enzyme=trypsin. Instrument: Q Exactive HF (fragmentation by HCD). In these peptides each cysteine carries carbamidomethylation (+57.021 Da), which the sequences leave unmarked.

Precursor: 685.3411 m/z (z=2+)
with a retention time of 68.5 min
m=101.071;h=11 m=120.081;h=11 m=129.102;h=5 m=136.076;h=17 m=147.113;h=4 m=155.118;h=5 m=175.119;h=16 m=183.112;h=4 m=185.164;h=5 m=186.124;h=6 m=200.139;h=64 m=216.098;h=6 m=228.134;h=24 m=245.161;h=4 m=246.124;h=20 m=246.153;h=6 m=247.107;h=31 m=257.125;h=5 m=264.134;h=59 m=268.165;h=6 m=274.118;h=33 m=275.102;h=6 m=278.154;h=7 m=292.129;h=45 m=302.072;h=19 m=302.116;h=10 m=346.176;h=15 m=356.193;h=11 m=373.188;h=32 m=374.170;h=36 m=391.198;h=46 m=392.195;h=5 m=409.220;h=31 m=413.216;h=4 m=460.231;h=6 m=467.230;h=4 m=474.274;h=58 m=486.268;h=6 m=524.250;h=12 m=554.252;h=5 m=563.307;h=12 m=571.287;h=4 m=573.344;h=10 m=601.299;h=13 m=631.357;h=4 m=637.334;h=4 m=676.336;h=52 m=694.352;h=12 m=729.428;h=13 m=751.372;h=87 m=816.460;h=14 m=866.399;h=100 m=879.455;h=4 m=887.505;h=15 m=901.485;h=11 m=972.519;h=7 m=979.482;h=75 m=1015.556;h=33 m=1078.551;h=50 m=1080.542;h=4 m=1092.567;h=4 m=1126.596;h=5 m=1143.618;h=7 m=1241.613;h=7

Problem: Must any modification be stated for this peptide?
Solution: No reportable modification.

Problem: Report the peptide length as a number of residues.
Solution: Its length is 12 residues.

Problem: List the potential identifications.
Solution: QYVIDGGIDYAR
Chance of being right: 99%

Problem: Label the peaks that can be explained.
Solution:
- 866.399: y8
- 751.372: y7
- 979.482: y9
- 264.134: a2
- 676.336: b6
- 1078.551: y10
- 391.198: b3
- 292.129: b2
- 374.170: b3-17
- 274.118: b2-18
- 373.188: b3-18
- 409.220: y3
- 136.076: imm Y
- 175.119: y1
- 601.299: b5-18
- 524.250: y4
- 694.352: y6
- 101.071: a1
- 1241.613: y11
- 246.153: y2
- 486.268: b4-18
- 275.102: b2-17
- 392.195: y3-17
- 637.334: y5
Likely also present: NIQGAASGVVPVMK (2+), giving y1 147.113, b2 228.134, y2 278.154, b3 356.193, b4 413.216, y4 474.274, y5 573.344, y7 729.428, y8 816.460, y9 887.505, y11 1015.556, y12 1143.618